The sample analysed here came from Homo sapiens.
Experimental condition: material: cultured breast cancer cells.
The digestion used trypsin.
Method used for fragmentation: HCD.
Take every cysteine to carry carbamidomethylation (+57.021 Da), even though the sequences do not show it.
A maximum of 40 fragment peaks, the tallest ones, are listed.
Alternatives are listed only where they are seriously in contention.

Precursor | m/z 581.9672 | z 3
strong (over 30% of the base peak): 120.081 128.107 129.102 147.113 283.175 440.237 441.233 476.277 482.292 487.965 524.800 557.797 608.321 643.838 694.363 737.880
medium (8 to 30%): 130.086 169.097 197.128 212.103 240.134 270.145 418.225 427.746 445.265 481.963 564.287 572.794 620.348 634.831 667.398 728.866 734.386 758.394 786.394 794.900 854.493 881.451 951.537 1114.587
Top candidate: [+42.0106]-INSTATPDQDRDKIK
Probability: 0.99
Precursor mass error: -0.1 ppm
Share of listed intensity explained: 41%
Backbone bonds with an ion: 7 of 14
Protein: STE20-like serine/threonine-protein kinase (SLK, Q9H2G2)
Observed mass: 1742.880 Da
Order taken from the database: P7-I14
Annotation:
737.880  y13 2+
128.107  a1
129.102  y1-H2O
557.797  y9 2+
643.838  y11 2+
694.363  y12 2+
608.321  y10 2+
147.113  y1
794.900  y14 2+
270.145  b2
1114.587  y9
786.394  y14-NH3 2+
130.086  y1-NH3
634.831  y11-H2O 2+